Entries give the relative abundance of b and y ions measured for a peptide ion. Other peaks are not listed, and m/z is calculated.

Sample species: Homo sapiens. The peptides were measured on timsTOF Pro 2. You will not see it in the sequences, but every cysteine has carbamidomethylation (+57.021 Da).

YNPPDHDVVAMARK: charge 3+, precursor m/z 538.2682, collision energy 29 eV
> 278.114 21 = b2+
> 338.202 17 = y6++
> 374.251 13 = y3+
> 505.292 9 = y4+
> 513.779 17 = y9++
> 571.293 12 = y10++
> 576.329 21 = y5+
> 619.819 12 = y11++
> 668.346 100 = y12++
> 675.397 19 = y6+
> 725.367 16 = y13++
> 774.465 7 = y7+
> 889.492 8 = y8+
> 938.400 8 = b8+
> 1026.551 10 = y9+
> 1037.469 7 = b9+
> 1141.578 7 = y10+
> 1238.631 6 = y11+

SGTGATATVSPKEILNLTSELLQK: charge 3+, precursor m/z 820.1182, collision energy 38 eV
> 303.130 82 = b4+
> 388.255 55 = y3+
> 409.735 74 = y7++
> 546.252 39 = b7+
> 594.299 74 = b13++
> 630.382 54 = y5+
> 647.299 35 = b8+
> 717.414 38 = y6+
> 746.368 52 = b9+
> 813.477 60 = y14++
> 818.462 54 = y7+
> 856.993 60 = y15++
> 906.527 48 = y16++
> 931.546 52 = y8+
> 957.051 49 = y17++
> 992.570 100 = y18++
> 1043.094 78 = y19++
> 1045.589 73 = y9+
> 1078.612 51 = y20++
> 1107.123 50 = y21++
> 1156.621 48 = b23++
> 1157.647 18 = y22++
> 1158.673 30 = y10+

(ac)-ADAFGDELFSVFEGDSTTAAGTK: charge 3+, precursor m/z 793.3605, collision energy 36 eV
> 300.119 100 = b3+
> 305.182 22 = y3+
> 376.219 35 = y4+
> 447.187 49 = b4+
> 447.256 29 = y5+
> 504.209 58 = b5+
> 548.304 23 = y6+
> 592.775 43 = y12++
> 619.236 23 = b6+
> 642.309 56 = y13++
> 649.352 33 = y7+
> 736.384 30 = y8+
> 748.278 24 = b7+
> 815.902 40 = y16++
> 851.411 34 = y9+
> 861.362 38 = b8+
> 880.423 33 = y17++
> 908.432 50 = y10+
> 966.447 36 = y19++
> 1008.431 41 = b9+
> 1037.475 66 = y11+
> 1184.543 72 = y12+
> 1283.611 22 = y13+
> 1370.643 22 = y14+

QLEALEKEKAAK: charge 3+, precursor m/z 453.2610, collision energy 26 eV
> 289.187 71 = y3+
> 337.713 70 = y6++
> 402.235 68 = y7++
> 417.282 85 = y4+
> 442.230 100 = b4+
> 458.777 78 = y8++
> 471.251 76 = b8++
> 494.295 84 = y9++
> 546.325 90 = y5+
> 558.817 91 = y10++
> 606.335 78 = b11++
> 615.359 91 = y11++
> 674.420 52 = y6+
> 803.462 62 = y7+
> 916.546 35 = y8+
> 941.494 63 = b8+
> 987.583 36 = y9+
> 1116.626 27 = y10+

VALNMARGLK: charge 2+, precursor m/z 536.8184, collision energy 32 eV
> 284.197 39 = b3+
> 317.218 51 = y3+
> 473.319 39 = y4+
> 529.280 36 = b5+
> 544.357 77 = y5+
> 675.397 34 = y6+
> 756.419 28 = b7+
> 789.440 41 = y7+
> 813.440 23 = b8+
> 902.524 100 = y8+
> 926.524 19 = b9+
> 973.561 29 = y9+

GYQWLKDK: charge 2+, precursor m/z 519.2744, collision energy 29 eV
> 262.140 30 = y2+
> 349.151 37 = b3+
> 390.235 12 = y3+
> 503.319 56 = y4+
> 535.230 26 = b4+
> 648.314 24 = b5+
> 689.398 100 = y5+
> 817.457 27 = y6+
> 891.436 13 = b7+

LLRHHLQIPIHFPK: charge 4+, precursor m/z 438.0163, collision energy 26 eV
> 244.166 54 = y2+
> 329.201 66 = b5++
> 369.719 54 = y6++
> 383.277 43 = b3+
> 385.743 63 = b6++
> 391.234 42 = y3+
> 449.772 82 = b7++
> 506.314 100 = b8++
> 520.335 63 = b4+
> 528.293 36 = y4+
> 554.841 66 = b9++
> 611.383 40 = b10++
> 615.361 39 = y10++
> 657.394 51 = b5+
> 679.912 40 = b11++
> 738.430 16 = y6+
> 770.478 27 = b6+
> 898.537 28 = b7+
> 1011.621 30 = b8+
> 1092.656 27 = y9+

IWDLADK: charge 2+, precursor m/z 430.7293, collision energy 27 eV
> 300.171 36 = b2+
> 333.177 30 = y3+
> 415.198 39 = b3+
> 446.261 33 = y4+
> 561.288 100 = y5+
> 747.367 84 = y6+

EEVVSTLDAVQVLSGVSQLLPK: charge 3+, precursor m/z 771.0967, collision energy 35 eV
> 244.166 66 = y2+
> 357.250 100 = y3+
> 358.161 70 = b3+
> 457.229 21 = b4+
> 470.334 46 = y4+
> 570.853 54 = y11++
> 685.424 31 = y6+
> 758.393 41 = b7+
> 784.493 42 = y7+
> 841.514 88 = y8+
> 873.420 69 = b8+
> 928.546 67 = y9+
> 944.457 53 = b9+
> 977.565 57 = y19++
> 1041.630 22 = y10+
> 1043.526 55 = b10+
> 1140.699 65 = y11+
> 1171.584 29 = b11+
> 1268.757 24 = y12+
> 1270.652 22 = b12+

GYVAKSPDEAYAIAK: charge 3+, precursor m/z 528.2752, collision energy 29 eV
> 221.092 51 = b2+
> 320.160 45 = b3+
> 331.234 21 = y3+
> 402.271 43 = y4+
> 474.227 40 = b9++
> 489.251 62 = y9++
> 519.293 31 = b5+
> 532.767 41 = y10++
> 565.334 12 = y5+
> 596.814 41 = y11++
> 606.325 36 = b6+
> 632.333 79 = y12++
> 636.372 28 = y6+
> 681.867 100 = y13++
> 703.377 32 = b7+
> 765.414 55 = y7+
> 818.404 43 = b8+
> 880.441 18 = y8+
> 947.447 26 = b9+
> 977.494 37 = y9+
> 1018.484 18 = b10+
> 1064.526 32 = y10+
> 1192.621 30 = y11+
> 1263.658 17 = y12+

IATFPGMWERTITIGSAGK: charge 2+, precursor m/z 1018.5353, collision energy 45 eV
> 362.203 75 = y4+
> 419.225 60 = y5+
> 433.245 42 = b4+
> 532.309 54 = y6+
> 633.357 59 = y7+
> 746.441 23 = y8+
> 1033.481 100 = b9+

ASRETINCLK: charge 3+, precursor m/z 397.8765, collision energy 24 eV
> 315.178 37 = b3+
> 324.181 39 = y5++
> 420.228 100 = y3+
> 439.226 57 = y7++
> 444.220 96 = b4+
> 517.277 61 = y8++
> 523.258 41 = b9++
> 534.270 79 = y4+
> 545.268 94 = b5+
> 560.793 73 = y9++
> 647.354 42 = y5+
> 658.352 31 = b6+
> 748.402 56 = y6+
> 772.395 60 = b7+
> 877.445 35 = y7+
> 932.425 11 = b8+